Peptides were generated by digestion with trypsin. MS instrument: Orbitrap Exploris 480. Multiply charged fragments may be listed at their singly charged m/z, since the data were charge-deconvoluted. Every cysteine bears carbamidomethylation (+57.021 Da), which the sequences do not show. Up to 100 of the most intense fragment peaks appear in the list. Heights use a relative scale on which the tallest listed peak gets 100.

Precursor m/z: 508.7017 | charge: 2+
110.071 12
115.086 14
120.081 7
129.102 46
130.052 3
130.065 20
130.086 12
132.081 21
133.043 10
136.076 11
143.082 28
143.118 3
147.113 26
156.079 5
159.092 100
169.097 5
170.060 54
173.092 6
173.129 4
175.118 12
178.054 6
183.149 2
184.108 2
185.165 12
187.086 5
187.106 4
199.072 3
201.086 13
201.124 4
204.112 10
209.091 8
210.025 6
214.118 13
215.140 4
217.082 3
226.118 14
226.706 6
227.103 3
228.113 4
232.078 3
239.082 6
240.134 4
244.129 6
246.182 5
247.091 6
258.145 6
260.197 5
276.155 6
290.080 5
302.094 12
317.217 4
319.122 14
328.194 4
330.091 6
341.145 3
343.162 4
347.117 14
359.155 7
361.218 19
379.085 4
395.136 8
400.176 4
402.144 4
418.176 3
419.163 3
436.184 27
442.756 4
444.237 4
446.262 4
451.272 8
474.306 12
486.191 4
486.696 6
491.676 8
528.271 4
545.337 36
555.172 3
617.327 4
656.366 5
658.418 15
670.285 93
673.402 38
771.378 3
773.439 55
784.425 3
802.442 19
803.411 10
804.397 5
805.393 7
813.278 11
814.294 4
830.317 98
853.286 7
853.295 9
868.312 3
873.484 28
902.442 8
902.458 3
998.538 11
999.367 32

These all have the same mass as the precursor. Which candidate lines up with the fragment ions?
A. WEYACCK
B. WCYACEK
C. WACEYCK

Option B, WCYACEK.

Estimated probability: 0.98
Annotation: y1-H2O (129.102) | y1-NH3 (130.086) | immonium C(cam) (133.043) | immonium Y (136.076) | y1 (147.113) | immonium W (159.092) | y2-H2O (258.145) | y2 (276.155) | a2 (319.122) | b2 (347.117) | int. CYA (395.136) | y3-H2O (418.176) | y3-NH3 (419.163) | y3 (436.184) | int. CYAC (555.172) | y5 (670.285) | y6 (830.317)